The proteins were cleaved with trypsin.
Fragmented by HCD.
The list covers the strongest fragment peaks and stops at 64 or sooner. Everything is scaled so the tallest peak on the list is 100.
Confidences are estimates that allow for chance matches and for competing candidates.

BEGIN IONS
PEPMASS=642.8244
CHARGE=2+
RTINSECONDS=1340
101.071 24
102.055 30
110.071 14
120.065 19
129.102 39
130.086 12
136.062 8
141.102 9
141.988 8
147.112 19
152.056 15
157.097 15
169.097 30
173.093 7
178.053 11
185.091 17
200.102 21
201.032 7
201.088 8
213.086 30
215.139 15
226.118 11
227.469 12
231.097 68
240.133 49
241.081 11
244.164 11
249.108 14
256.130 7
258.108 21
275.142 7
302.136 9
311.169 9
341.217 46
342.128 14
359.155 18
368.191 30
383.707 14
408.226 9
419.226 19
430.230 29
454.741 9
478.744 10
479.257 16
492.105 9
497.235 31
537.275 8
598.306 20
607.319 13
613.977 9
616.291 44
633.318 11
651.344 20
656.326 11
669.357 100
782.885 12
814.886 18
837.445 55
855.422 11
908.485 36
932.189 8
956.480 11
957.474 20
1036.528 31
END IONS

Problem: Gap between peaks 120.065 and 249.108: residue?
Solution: The gap amounts to 129.043; the matching residue is glutamate (E) at residue mass 129.043.

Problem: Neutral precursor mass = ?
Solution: Taking the proton mass 1.00728 off the m/z and then multiplying by 2 gives 1283.634 Da.

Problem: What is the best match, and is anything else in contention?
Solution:
* KTEAPAAPAAQET [0.99]

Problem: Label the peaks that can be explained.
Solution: 101.071 immonium Q | 102.055 y1-H2O+ | 120.065 y1+ | 141.102 internal AP-CO | 169.097 internal AP | 173.093 internal EA-CO | 200.102 internal AQ | 201.088 internal EA | 231.097 y2-H2O+ | 240.133 internal APA | 249.108 y2+ | 258.108 internal QE | 302.136 internal TEA | 311.169 internal APAA | 359.155 y3-H2O+ | 368.191 internal PAAQ | 383.707 b8++ | 408.226 internal PAAPA | 419.226 b9++ | 430.230 b4+ | 454.741 b10++ | 479.257 internal PAAPAA | 497.235 internal PAAQE | 616.291 y6+ | 651.344 b7-H2O+ | 669.357 b7+ | 837.445 b9+ | 855.422 y9+ | 908.485 b10+ | 1036.528 b11+

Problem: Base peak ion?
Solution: That's b7+ at m/z 669.357, in other words the first 7 residues (KTEAPAA), charge 1+.

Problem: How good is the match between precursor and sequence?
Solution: -1.2 ppm, based on a calculated m/z of 642.8251.

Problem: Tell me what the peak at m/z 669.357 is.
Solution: The signal at m/z 669.357 is annotated b7+: the first 7 residues (KTEAPAA), charge 1+.

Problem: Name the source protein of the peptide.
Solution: Brain acid soluble protein 1 (BASP1, P80723), residues 150 to 162.